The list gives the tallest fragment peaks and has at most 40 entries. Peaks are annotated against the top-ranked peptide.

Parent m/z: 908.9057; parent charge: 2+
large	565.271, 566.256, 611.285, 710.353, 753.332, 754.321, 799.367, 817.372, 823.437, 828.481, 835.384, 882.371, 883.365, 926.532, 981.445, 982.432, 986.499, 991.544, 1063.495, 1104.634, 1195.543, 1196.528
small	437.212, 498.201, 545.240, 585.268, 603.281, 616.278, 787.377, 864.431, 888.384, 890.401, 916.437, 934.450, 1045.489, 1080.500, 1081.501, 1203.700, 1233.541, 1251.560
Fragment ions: y3 (437.212); y4 (566.256); y6 (754.321); y7 (883.365); y8 (982.432); y9 (1081.501); y10 (1196.528); b8 (835.384); b9 (934.450); b10 (1063.495); b12 (1251.560); b6-H2O (603.281); b8-H2O (817.372); b9-H2O (916.437); b10-H2O (1045.489); b12-H2O (1233.541)
Shortlist: {"SMTTSLDVVEGMQ(deam)FDR": "fairly high, 85%", "none of these": "very low, 15%"}
Formula: C75H121N19O29S2 | Precursor error: -2.8 ppm | Share of listed intensity explained: 34% | Cleavages seen: 7 of 15 | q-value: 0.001

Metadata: Protease: trypsin. Fragmentation by CID; spectra measured on LTQ Orbitrap Velos.